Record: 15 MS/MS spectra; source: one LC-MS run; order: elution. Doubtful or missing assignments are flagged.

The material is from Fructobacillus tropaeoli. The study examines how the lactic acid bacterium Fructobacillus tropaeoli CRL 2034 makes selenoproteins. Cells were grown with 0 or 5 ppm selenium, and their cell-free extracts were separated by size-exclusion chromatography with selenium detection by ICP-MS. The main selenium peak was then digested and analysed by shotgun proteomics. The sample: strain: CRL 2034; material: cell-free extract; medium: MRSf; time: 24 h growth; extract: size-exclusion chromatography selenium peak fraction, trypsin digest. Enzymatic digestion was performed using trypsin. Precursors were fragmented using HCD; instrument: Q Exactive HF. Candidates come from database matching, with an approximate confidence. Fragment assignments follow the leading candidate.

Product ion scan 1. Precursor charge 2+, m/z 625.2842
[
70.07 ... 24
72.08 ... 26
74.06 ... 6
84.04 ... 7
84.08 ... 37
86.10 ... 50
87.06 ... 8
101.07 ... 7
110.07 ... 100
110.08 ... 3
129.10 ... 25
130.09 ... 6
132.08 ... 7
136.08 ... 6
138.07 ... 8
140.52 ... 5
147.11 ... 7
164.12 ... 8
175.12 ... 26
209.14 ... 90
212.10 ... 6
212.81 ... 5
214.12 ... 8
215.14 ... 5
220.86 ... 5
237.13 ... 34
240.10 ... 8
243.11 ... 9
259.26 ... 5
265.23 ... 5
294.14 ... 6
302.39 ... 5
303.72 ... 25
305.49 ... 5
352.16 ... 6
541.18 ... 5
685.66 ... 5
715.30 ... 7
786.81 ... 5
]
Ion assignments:
175.12: y1 +R
237.13: b2 +HV
352.16: b3 +D
209.14: a2
212.10: int NP
70.07: imm(P)
72.08: imm(V)
87.06: imm(N)
110.07: imm(H)
136.08: imm(Y)
Candidates:
- HVDFSYNPDR, 85%
Order not shown by the fragments: H1-V2, F4-D9

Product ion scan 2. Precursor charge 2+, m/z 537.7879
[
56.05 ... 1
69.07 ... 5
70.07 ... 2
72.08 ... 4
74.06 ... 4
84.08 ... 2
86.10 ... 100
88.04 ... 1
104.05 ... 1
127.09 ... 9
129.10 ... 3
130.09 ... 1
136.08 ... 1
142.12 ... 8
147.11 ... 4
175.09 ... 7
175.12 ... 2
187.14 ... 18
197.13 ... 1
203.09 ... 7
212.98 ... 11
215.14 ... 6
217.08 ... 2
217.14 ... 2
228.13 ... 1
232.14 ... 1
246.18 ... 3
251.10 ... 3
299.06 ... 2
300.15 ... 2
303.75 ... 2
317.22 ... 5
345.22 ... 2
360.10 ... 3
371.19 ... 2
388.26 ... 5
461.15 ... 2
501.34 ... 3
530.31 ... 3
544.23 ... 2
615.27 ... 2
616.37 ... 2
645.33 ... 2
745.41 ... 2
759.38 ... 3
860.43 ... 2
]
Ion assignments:
147.11: y1 +K
246.18: y2 +V
317.22: y3 +A
388.26: y4 +A
501.34: y5 +I
616.37: y6 +D
745.41: y7 +E
860.43: y8 +D
215.14: b2 +IT
129.10: y1-H2O
130.09: y1-NH3
197.13: b2-H2O
187.14: a2
217.08: int TD
300.15: int DIA
360.10: int DED
461.15: int TDED
72.08: imm(V)
74.06: imm(T)
84.08: imm(K-NH3)
86.10: imm(L/I)
88.04: imm(D)
Candidates:
- ITDEDIAAVK, 99%
Order not shown by the fragments: I1-T2

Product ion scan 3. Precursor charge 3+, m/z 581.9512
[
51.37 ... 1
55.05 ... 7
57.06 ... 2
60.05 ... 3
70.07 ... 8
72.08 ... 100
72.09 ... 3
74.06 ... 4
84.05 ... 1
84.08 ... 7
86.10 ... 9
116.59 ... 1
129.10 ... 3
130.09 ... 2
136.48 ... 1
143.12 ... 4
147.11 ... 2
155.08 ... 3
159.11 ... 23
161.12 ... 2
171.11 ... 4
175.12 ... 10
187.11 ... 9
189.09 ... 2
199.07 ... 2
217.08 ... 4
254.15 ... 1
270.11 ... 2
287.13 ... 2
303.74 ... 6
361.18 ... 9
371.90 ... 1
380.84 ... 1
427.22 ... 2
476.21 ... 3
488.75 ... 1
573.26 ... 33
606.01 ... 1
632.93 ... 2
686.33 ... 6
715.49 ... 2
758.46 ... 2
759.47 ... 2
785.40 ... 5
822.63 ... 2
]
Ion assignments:
175.12: y1 +R
361.18: y3 +AD
476.21: y4 +D
573.26: b5
287.13: b5++
686.33: b6 +L
785.40: b7 +V
143.12: int VA-CO
171.11: int VA
189.09: int TD-CO
199.07: int TD-H2O
217.08: int TD
70.07: imm(P)
72.08: imm(V)
74.06: imm(T)
84.05: imm(E-H2O)
84.08: imm(K-NH3)
86.10: imm(L/I)
Candidates:
- KEEADLVVATDPDADR, 90%
Order not shown by the fragments: K1-D5, V8-P12, A14-D15

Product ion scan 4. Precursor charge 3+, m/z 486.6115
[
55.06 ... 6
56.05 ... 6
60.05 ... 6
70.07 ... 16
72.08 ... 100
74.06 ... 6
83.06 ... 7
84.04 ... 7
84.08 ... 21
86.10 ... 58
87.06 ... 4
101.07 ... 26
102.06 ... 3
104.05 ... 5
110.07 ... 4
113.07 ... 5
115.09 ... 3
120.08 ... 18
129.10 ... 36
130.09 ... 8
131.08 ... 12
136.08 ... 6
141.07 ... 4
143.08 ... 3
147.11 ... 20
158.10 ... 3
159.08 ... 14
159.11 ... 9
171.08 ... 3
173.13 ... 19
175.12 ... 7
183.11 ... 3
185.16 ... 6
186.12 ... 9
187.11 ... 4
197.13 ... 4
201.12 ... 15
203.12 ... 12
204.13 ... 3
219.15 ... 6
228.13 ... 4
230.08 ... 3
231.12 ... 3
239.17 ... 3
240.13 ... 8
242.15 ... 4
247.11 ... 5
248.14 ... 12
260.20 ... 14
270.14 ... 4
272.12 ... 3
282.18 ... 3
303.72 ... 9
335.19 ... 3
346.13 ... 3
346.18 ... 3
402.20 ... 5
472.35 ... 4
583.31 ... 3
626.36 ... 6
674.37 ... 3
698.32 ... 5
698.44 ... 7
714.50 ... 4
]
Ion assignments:
147.11: y1 +K
74.06: y1++
260.20: y2 +L
472.35: y4 +LV
698.44: y6 +PE
159.08: b2 +AS
129.10: y1-H2O
130.09: y1-NH3
141.07: b2-H2O
240.13: b3-H2O
131.08: a2
159.11: int SV-CO
173.13: int VT-CO
183.11: int VT-H2O
186.12: int GK
187.11: int SV
201.12: int VT
402.20: int SGKE
60.05: imm(S)
70.07: imm(P)
72.08: imm(V)
84.04: imm(E-H2O)
84.08: imm(K-NH3)
86.10: imm(L/I)
102.06: imm(E)
Candidates:
- ASVTSGKEPELVLK, 90%
Species: Fructobacillus tropaeoli | Order not shown by the fragments: A1-S2, V3-E8, P9-E10, L11-V12

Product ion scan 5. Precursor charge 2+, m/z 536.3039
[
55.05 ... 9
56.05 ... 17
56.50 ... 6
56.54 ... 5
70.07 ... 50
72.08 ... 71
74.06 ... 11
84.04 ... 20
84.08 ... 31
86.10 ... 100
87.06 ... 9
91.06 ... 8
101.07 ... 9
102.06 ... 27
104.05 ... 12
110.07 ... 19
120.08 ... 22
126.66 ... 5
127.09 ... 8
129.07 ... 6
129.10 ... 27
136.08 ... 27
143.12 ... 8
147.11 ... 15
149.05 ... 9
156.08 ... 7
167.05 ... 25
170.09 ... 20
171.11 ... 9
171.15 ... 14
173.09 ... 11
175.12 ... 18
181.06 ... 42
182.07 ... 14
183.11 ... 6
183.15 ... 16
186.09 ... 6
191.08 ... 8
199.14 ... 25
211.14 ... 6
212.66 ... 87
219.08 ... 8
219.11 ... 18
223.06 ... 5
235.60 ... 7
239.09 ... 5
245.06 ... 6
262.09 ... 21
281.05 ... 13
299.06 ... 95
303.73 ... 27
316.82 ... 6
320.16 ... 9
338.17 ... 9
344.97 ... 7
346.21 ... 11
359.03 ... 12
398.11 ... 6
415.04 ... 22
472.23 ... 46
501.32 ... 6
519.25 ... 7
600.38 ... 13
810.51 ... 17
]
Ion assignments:
175.12: y1 +R
501.32: y4 +LVN
600.38: y5 +V
810.51: y7 +PI
262.09: b2 +NM(ox)
472.23: b4 +PI
245.06: b2-NH3
87.06: a1
70.07: imm(P)
72.08: imm(V)
86.10: imm(L/I)
104.05: imm(M)
Candidates:
- NM(ox)PIVLVNR, 95%
Order not shown by the fragments: N1-M2, P3-I4, L6-N8

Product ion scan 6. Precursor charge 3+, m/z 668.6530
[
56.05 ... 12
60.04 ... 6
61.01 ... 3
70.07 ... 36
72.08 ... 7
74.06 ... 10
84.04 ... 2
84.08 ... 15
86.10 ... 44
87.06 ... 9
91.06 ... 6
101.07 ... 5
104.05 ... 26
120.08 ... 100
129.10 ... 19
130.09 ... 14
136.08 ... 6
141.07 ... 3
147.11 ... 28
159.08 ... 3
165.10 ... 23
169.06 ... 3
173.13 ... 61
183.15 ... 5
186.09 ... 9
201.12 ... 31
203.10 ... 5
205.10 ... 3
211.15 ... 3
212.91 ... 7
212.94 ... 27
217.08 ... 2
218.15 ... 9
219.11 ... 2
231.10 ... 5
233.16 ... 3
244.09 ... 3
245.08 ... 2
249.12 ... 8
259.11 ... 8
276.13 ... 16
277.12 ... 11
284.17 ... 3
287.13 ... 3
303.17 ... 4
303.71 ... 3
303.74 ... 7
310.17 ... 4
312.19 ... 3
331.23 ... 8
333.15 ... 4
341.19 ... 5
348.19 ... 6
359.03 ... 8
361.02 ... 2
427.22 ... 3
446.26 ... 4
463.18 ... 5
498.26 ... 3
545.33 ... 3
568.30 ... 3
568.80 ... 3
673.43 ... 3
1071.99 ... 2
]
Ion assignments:
147.11: y1 +K
74.06: y1++
284.17: y2 +H
341.19: y3 +G
276.13: b2 +FQ
333.15: b3 +G
129.10: y1-H2O
130.09: y1-NH3
259.11: b2-NH3
244.09: int DAG
312.19: int PLT
427.22: int PLTD
60.04: imm(S)
70.07: imm(P)
84.04: imm(Q-NH3)
84.08: imm(K-NH3)
86.10: imm(L/I)
101.07: imm(Q)
120.08: imm(F)
Candidates:
- FQGFSDAPLTDAGIQDGHK, 90%
Species: Fructobacillus tropaeoli | Order not shown by the fragments: F1-Q2, F4-D16
Probable second peptide in the scan: SLFEADKVDLAK, 2+, precursor 668.36. Ions: b2 201.12, y2 218.15, y3 331.23, b3 348.19, y4 446.26, y5 545.33

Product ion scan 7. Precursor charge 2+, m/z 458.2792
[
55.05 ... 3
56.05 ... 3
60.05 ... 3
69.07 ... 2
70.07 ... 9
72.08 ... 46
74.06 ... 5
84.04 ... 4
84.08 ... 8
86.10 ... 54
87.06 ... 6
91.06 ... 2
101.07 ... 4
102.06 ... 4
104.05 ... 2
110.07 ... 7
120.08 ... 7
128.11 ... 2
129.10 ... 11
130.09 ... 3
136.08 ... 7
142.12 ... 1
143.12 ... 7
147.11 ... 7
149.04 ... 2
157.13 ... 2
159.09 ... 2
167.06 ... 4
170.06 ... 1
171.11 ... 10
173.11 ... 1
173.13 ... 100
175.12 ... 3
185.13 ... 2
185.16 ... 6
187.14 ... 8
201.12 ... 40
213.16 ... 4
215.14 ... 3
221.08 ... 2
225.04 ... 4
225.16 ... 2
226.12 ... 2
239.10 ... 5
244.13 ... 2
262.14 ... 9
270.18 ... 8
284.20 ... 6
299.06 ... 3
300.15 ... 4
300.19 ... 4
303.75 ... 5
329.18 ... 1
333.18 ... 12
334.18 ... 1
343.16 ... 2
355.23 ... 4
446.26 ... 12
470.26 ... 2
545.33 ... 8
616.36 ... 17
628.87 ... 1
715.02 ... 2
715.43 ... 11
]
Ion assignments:
147.11: y1 +K
262.14: y2 +D
333.18: y3 +A
446.26: y4 +L
545.33: y5 +V
616.36: y6 +A
715.43: y7 +V
201.12: b2 +SL
300.19: b3 +V
129.10: y1-H2O
130.09: y1-NH3
244.13: y2-H2O
60.05: a1
173.13: a2
143.12: int VA-CO
157.13: int LA-CO
171.11: int VA
185.13: int LA
185.16: int LV-CO
213.16: int LV
270.18: int VAV
284.20: int LVA
300.15: int LAD
355.23: int AVLA
72.08: imm(V)
84.08: imm(K-NH3)
86.10: imm(L/I)
Candidates:
- SLVAVLADK, 99%
Order not shown by the fragments: S1-L2

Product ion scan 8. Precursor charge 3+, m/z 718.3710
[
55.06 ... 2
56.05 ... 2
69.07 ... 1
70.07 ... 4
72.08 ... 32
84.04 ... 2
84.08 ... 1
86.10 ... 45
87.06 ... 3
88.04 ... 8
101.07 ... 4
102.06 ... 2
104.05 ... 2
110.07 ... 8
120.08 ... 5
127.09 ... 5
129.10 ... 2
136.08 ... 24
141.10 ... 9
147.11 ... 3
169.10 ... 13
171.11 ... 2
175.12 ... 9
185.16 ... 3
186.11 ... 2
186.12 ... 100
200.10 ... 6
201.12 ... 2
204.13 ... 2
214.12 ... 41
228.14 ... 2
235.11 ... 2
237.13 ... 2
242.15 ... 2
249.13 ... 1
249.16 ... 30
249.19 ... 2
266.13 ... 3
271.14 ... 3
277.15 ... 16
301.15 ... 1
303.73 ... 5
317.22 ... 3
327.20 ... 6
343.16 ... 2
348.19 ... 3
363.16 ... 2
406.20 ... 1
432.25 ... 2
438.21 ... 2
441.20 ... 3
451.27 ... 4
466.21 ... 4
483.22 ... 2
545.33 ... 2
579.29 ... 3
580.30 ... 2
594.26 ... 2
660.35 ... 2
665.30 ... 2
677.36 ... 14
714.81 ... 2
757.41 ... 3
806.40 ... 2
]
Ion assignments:
175.12: y1 +R
451.27: y3 +YL
580.30: y4 +E
677.36: y5 +P
806.40: y6 +E
214.12: b2 +NV
327.20: b3 +I
87.06: a1
186.12: a2
171.11: int IG
200.10: int QA
201.12: int SL
228.14: int IGG
237.13: int VH
249.16: int YL-CO
266.13: int HQ
277.15: int YL
343.16: int IGGD
406.20: int EYL
70.07: imm(P)
72.08: imm(V)
84.04: imm(E-H2O)
86.10: imm(L/I)
88.04: imm(D)
101.07: imm(Q)
102.06: imm(E)
110.07: imm(H)
136.08: imm(Y)
Candidates:
- NVIGGDVHQAGSLVEPEYLR, 90%
Species: Fructobacillus tropaeoli | Order not shown by the fragments: N1-V2, G4-V14, Y18-L19

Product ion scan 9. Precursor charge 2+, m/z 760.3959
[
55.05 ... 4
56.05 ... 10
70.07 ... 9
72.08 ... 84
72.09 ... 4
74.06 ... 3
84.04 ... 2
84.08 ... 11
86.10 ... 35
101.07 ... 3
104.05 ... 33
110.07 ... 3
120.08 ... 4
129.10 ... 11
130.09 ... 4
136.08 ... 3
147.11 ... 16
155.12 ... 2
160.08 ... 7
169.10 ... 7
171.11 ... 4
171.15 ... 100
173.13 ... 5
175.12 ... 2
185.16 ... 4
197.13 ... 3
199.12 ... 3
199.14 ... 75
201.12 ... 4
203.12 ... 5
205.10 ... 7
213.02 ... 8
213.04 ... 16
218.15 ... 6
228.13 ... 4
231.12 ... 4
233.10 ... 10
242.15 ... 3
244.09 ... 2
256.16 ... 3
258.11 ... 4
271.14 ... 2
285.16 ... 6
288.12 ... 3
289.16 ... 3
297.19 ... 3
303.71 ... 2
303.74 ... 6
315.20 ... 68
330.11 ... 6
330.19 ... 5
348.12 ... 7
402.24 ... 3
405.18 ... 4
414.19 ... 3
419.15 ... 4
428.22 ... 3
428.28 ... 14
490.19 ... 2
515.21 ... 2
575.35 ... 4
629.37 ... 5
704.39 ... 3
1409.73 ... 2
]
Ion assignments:
147.11: y1 +K
218.15: y2 +A
315.20: y3 +P
428.28: y4 +L
575.35: y5 +F
704.39: y6 +E
199.14: b2 +VV
330.19: b3 +M
129.10: y1-H2O
130.09: y1-NH3
201.12: y2-NH3
297.19: y3-H2O
171.15: a2
169.10: int PA
203.12: int VM-CO
205.10: int MT-CO
231.12: int VM
233.10: int MT
258.11: int QE
271.14: int AAQ
288.12: int TDA
330.11: int MTD-H2O
348.12: int MTD
405.18: int QEF
70.07: imm(P)
72.08: imm(V)
74.06: imm(T)
84.04: imm(E-H2O)
84.08: imm(K-NH3)
86.10: imm(L/I)
101.07: imm(Q)
104.05: imm(M)
120.08: imm(F)
Candidates:
- VVMTDAAQEFLPAK, 99%
Species: Fructobacillus tropaeoli | Order not shown by the fragments: T4-Q8

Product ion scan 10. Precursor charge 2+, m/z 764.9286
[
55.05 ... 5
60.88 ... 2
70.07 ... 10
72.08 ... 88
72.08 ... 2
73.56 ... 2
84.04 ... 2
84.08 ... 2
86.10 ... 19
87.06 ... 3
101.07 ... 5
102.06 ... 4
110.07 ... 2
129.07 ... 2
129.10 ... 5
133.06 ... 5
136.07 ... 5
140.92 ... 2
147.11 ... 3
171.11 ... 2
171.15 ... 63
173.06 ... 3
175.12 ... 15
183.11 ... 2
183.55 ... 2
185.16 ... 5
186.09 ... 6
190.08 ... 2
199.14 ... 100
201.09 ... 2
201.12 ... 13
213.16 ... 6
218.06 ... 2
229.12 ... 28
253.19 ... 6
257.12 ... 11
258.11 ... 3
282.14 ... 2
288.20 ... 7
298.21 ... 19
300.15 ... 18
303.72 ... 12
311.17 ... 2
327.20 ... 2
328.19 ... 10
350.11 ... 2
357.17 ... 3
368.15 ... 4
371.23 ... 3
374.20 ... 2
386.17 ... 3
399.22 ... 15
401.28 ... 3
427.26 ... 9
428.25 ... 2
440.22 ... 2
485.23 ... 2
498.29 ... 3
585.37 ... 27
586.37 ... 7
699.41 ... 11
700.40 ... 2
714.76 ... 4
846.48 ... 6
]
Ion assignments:
175.12: y1 +R
288.20: y2 +L
401.28: y3 +L
585.37: y5 +PS
699.41: y6 +N
846.48: y7 +F
199.14: b2 +VV
298.21: b3 +V
427.26: b4 +E
498.29: b5 +A
171.15: a2
129.07: int AG
183.11: int SL-H2O
186.09: int GQ
201.09: int EA
201.12: int SL
229.12: int VE
257.12: int AGQ
258.11: int EAG
282.14: int VEA-H2O
300.15: int VEA
328.19: int VVE
357.17: int VEAG
386.17: int EAGQ
70.07: imm(P)
72.08: imm(V)
84.04: imm(E-H2O)
86.10: imm(L/I)
87.06: imm(N)
101.07: imm(Q)
102.06: imm(E)
Candidates:
- VVVEAGQFNPSLLR, 99%
Species: Fructobacillus tropaeoli | Order not shown by the fragments: G6-Q7, P10-S11

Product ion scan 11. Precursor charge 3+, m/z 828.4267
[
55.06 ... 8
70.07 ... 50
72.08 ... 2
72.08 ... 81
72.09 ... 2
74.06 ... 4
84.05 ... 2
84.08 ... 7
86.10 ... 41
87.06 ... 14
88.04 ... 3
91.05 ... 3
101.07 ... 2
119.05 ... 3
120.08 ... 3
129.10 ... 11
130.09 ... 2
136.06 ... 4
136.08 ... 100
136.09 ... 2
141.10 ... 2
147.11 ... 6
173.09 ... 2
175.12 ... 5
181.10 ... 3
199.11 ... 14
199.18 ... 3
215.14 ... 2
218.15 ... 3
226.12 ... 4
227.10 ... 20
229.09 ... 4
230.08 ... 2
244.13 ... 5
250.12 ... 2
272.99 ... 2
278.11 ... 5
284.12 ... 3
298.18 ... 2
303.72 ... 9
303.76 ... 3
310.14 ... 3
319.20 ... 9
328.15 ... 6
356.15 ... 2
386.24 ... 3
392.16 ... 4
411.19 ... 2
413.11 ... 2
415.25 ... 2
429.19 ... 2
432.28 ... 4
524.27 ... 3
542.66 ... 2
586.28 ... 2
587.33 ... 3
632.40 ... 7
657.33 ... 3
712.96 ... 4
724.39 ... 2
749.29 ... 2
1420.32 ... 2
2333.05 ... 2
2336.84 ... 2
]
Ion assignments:
147.11: y1 +K
74.06: y1++
218.15: y2 +A
319.20: y3 +T
432.28: y4 +I
632.40: y6 +SL
587.33: y11++
244.13: b2 +DK
586.28: b5 +LND
129.10: y1-H2O
130.09: y1-NH3
415.25: y4-NH3
226.12: b2-H2O
227.10: b2-NH3
88.04: a1
173.09: int TA
215.14: int TI
229.09: int NN
230.08: int ND
250.12: int YN-CO
278.11: int YN
310.14: int PET-H2O
328.15: int PET
392.16: int YNN
70.07: imm(P)
72.08: imm(V)
84.05: imm(E-H2O)
84.08: imm(K-NH3)
86.10: imm(L/I)
87.06: imm(N)
136.08: imm(Y)
Candidates:
- DKLNDAYNNYVPETTISLITAK, 90%
Species: Fructobacillus tropaeoli | Order not shown by the fragments: D1-K2, L3-D5, A6-V11, P12-I16, S17-L18

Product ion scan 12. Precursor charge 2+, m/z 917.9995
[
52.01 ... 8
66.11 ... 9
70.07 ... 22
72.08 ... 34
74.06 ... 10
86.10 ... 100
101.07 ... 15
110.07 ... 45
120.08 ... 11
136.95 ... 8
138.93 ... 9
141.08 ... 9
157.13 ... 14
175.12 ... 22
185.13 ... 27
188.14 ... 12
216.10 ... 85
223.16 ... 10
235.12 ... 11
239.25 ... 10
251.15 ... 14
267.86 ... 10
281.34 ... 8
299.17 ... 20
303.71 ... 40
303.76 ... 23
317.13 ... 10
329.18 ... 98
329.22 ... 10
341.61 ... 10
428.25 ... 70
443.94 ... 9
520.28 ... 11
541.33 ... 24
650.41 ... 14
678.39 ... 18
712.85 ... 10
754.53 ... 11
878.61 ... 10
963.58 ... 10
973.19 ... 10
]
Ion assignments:
175.12: y1 +R
216.10: b2 +TN
329.18: b3 +I
428.25: b4 +V
541.33: b5 +L
678.39: b6 +H
74.06: a1
223.16: int LH-CO
235.12: int HP
251.15: int LH
70.07: imm(P)
72.08: imm(V)
86.10: imm(L/I)
101.07: imm(Q)
110.07: imm(H)
Candidates:
- TNIVLHPADDLMQVLR, 90%
Species: Fructobacillus tropaeoli | Order not shown by the fragments: T1-N2, P7-L15

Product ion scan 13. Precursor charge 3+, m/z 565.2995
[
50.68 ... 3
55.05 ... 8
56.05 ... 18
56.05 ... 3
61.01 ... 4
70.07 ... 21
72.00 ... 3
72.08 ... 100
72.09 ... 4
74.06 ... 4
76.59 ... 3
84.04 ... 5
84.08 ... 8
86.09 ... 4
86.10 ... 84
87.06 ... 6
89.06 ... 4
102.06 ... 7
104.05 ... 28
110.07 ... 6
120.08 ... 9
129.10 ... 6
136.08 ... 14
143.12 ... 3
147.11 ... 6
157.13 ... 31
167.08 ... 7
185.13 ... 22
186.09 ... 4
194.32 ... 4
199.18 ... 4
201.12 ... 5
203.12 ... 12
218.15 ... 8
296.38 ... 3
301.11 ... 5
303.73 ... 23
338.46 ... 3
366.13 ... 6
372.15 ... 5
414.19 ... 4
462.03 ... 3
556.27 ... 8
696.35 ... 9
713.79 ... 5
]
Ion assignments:
147.11: y1 +K
74.06: y1++
218.15: y2 +A
696.35: y6
185.13: b2 +AL
556.27: b7
129.10: y1-H2O
201.12: y2-NH3
157.13: a2
186.09: int AGG
301.11: int GGAD
366.13: int SDY
72.08: imm(V)
84.08: imm(K-NH3)
86.10: imm(L/I)
104.05: imm(M)
136.08: imm(Y)
Candidates:
- ALAGGADLVMVSDYLAK, 90%
Order not shown by the fragments: A1-L2, A3-D7, L8-V11, S12-L15

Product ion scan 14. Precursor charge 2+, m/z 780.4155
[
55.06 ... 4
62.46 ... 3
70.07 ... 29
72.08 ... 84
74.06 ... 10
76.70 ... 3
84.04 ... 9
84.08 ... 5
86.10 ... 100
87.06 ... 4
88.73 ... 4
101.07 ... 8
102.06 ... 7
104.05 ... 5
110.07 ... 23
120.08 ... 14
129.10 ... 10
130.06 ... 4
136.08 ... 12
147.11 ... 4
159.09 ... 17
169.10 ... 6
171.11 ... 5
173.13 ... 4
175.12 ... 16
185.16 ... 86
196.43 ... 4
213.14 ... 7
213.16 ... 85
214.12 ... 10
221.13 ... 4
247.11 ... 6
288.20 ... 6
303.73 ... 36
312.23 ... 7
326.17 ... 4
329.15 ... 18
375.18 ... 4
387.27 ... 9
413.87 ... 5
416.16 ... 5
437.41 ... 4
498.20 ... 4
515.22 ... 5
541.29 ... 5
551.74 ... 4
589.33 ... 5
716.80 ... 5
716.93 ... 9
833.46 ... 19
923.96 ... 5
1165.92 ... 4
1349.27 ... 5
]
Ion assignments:
175.12: y1 +R
387.27: y3 +LV
589.33: y5 +SD
833.46: y7 +PF
213.16: b2 +VI
312.23: b3 +V
541.29: b5 +ND
185.16: a2
214.12: int VN
329.15: int VND
416.16: int NDW
515.22: int VNDW
70.07: imm(P)
72.08: imm(V)
86.10: imm(L/I)
87.06: imm(N)
120.08: imm(F)
159.09: imm(W)
Candidates:
- VIVNDWPFSDLVR, 99%
Species: Fructobacillus tropaeoli | Order not shown by the fragments: V1-I2, N4-D5, P7-F8, S9-D10, L11-V12

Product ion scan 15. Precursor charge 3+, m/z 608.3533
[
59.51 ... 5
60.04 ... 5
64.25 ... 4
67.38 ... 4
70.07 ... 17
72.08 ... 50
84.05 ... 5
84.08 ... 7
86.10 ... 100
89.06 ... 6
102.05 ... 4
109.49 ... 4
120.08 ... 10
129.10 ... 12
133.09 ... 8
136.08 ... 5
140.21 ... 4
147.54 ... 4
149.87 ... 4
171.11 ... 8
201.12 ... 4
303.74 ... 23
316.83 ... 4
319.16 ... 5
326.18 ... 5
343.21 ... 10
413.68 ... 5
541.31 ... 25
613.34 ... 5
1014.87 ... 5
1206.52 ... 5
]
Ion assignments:
343.21: y3 +PAR
541.31: y5 +PT
171.11: b2 +LG
326.18: y3-NH3
201.12: int LS
60.04: imm(S)
70.07: imm(P)
72.08: imm(V)
86.10: imm(L/I)
120.08: imm(F)
Candidates:
- LGVPFGIVDLSLAPTPAR, 60%